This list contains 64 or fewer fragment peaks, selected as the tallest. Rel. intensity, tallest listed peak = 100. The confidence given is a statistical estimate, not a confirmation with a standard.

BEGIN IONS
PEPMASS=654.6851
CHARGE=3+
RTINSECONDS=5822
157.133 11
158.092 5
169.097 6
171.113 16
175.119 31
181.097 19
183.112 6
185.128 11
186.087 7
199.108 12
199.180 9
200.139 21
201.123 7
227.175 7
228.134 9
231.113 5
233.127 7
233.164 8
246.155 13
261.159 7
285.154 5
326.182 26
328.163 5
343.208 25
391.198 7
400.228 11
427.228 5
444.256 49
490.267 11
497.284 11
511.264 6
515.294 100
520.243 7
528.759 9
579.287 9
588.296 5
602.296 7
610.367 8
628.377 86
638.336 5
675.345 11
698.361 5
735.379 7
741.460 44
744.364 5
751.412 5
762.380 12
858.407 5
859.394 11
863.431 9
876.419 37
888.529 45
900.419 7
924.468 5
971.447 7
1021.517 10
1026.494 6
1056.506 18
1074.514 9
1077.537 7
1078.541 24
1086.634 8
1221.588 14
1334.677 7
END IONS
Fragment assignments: 175.119: y1 +R | 246.155: y2 +A | 343.208: y3 +P | 444.256: y4 +T | 515.294: y5 +A | 628.377: y6 +L | 741.460: y7 +L | 888.529: y8 +F | 1086.634: y10 +PT | 391.198: b3 +KFD | 490.267: b4 +V | 675.345: b6 +GQ | 762.380: b7 +S | 876.419: b8 +N | 1074.514: b10 +PT | 1221.588: b11 +F | 1334.677: b12 +L | 158.092: y1-NH3 | 326.182: y3-NH3 | 427.228: y4-NH3 | 497.284: y5-H2O | 610.367: y6-H2O | 744.364: b7-H2O | 858.407: b8-H2O | 859.394: b8-NH3 | 1056.506: b10-H2O | 528.759: b10-H2O++ | 602.296: b11-H2O++ | 157.133: LA-CO internal | 169.097: PA internal | 171.113: PT-CO internal | 181.097: PT-H2O internal | 185.128: LA internal | 186.087: GQ internal | 199.108: PT internal | 199.180: LL-CO internal | 227.175: LL internal | 233.164: FL-CO internal | 261.159: FL internal | 285.154: VGQ internal
Match: KFDVGQSNPTFLLATPAR - 0.99
Precursor mass error: -1.8 ppm
Matched intensity: 79%
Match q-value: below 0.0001
Neutral mass: 1961.033 Da

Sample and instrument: Species listed for the study: Alteromonas macleodii and Ruegeria pomeroyi DSS-3. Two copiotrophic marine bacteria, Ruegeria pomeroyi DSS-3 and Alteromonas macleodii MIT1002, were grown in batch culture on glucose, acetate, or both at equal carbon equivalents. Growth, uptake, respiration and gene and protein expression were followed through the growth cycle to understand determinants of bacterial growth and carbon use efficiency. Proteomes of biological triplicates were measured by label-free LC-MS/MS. Conditions of this sample: strain: DSS-3; material: cells; medium: acetate. The protease used was trypsin. Instrument | Orbitrap Fusion.